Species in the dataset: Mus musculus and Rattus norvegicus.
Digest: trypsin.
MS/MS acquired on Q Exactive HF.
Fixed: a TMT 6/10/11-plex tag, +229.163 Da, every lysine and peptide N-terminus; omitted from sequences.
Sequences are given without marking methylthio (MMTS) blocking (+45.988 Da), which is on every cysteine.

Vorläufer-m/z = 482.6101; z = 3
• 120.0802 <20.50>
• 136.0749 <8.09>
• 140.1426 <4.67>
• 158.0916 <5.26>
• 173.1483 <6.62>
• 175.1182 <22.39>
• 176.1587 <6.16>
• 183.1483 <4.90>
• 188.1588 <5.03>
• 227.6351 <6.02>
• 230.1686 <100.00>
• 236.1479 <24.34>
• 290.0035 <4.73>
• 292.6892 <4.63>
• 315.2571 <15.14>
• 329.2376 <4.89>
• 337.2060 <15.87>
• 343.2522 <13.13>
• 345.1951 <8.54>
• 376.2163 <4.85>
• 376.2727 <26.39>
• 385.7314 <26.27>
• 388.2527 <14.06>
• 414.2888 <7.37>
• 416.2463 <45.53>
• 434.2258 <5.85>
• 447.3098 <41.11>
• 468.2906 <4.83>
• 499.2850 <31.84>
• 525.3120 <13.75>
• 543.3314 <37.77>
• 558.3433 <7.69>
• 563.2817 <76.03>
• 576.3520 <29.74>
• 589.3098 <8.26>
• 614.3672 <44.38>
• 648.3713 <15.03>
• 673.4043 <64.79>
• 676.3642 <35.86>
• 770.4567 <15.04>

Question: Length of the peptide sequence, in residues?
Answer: The peptide is 8 residues long.

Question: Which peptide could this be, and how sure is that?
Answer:
1) WM[+15.9949]IPPEAK 99%

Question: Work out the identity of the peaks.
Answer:
- y1, 376.27
- y2, 447.31
- y3, 576.35
- y4, 673.40
- y4^2, 337.21
- y5, 770.46
- y5^2, 385.73
- b1, 416.25
- b2, 563.28
- b3, 676.36
- y3-H2O, 558.34
- b2-CH4SO, 499.29
- a1, 388.25
- a3, 648.37
- cleaved tag, 230.17

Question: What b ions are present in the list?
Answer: b1, b2 and b3.

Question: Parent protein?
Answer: Isocitrate dehydrogenase [NAD] subunit alpha, mitochondrial (Idh3a, Q9D6R2, Mus musculus), residues 78 to 85 (shared; other genes: 1).

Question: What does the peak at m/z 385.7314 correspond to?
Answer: m/z 385.7314 is labelled y5^2, which refers to the last 5 residues (PPEAK), charge 2+.